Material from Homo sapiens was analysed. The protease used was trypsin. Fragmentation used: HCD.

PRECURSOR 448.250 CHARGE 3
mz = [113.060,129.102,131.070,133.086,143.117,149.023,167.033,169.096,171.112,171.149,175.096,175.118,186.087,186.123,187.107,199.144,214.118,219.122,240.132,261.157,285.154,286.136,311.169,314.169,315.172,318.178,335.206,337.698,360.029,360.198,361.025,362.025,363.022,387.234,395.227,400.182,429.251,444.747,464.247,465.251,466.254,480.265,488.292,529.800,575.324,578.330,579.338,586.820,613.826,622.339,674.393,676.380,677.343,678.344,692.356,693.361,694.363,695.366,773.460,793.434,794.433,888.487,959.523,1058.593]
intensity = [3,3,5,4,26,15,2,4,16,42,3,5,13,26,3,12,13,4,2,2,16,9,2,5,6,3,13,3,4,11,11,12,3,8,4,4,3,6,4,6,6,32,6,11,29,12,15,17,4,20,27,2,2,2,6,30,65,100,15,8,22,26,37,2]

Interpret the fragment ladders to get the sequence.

The precursor at m/z 448.250 with charge 3+ has a neutral mass of 1341.728 Da.

y ladder from the C-terminus, baseline water + proton = 19.018:
y1 175.118: +156.100 = R
y3 360.198: +185.080 = perhaps A + N, or G + Q (order unknown)
y4 488.292: +128.094 = K
y5 575.324: +87.032 = S
y6 674.393: +99.069 = V
y7 773.460: +99.067 = V
y8 888.487: +115.027 = D
y9 959.523: +71.036 = A
y10 1058.593: +99.070 = V
Last y -> MH+ (whole peptide): 284.14 = perhaps F + H, or Q + R (order unknown)

With a proton (1.007) as the starting point, the b ladder from the N-terminus reads:
b2 171.112: +170.105 = perhaps A + V, or G + L/I (order unknown)
b3 285.154: +114.042 = N

So far the sequence reads {170.105}NVADVVSK{185.080}R, with masses in place of the unread parts.

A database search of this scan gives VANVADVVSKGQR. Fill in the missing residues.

VA accounts for the 170.105 gap (calc. 170.106).
GQ accounts for the 185.080 gap (calc. 185.080).
The peptide's calculated mass is 1341.736 Da.

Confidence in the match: firm, 99%
Fragment matches: 959.523 y9 | 480.265 y9++ | 575.324 y5 | 674.393 y6 | 143.117 a2 | 888.487 y8 | 622.339 y12++ | 586.820 y11++ | 171.112 b2 | 285.154 b3 | 773.460 y7 | 360.198 y3 | 529.800 y10++ | 286.136 internal VAD | 387.234 y7++ | 488.292 y4 | 444.747 y8++ | 314.169 internal DVV | 175.118 y1 | 400.182 internal NVAD | 613.826 y12-NH3++ | 337.698 y6++ | 1058.593 y10